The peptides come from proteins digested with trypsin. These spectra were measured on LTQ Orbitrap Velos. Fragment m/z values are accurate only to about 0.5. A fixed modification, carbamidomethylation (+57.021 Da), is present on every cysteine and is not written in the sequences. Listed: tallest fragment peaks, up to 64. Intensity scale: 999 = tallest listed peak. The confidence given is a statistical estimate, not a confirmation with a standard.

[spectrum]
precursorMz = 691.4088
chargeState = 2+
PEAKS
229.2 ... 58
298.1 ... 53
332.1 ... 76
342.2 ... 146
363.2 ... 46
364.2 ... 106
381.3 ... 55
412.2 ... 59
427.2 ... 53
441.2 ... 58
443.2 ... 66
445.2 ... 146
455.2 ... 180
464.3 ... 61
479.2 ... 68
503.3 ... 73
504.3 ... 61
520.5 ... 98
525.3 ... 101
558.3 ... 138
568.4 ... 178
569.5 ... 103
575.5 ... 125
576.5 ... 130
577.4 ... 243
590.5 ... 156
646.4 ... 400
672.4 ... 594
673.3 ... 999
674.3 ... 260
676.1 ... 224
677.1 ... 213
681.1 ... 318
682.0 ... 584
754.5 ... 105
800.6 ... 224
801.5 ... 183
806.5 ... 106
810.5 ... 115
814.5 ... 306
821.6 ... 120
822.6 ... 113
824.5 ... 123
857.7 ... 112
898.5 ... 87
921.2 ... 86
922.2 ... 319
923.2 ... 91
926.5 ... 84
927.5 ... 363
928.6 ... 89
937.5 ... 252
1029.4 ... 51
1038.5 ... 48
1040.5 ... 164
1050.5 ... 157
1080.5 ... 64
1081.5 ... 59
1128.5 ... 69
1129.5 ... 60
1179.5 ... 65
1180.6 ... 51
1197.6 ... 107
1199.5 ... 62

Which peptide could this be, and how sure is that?
1. DLLILQQLLM(+15.99)R(+10.01)	0.99

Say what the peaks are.
229.2 is b2, 332.1 is y2, 342.2 is b3, 445.2 is y3, 455.2 is b4, 464.3 is y7^2, 558.3 is y4, 568.4 is b5, 577.4 is y9^2, 682.0 is prec-H2O^2, 806.5 is b7-H2O, 814.5 is y6, 824.5 is b7, 927.5 is y7, 928.6 is y7+i, 937.5 is b8, 1040.5 is y8, 1050.5 is b9, 1197.6 is b10

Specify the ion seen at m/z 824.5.
The ion at m/z 824.5 is b7, corresponding to the first 7 residues (DLLILQQ), charge 1+.

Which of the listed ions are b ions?
b2, b3, b4, b5, b7, b8, b9 and b10.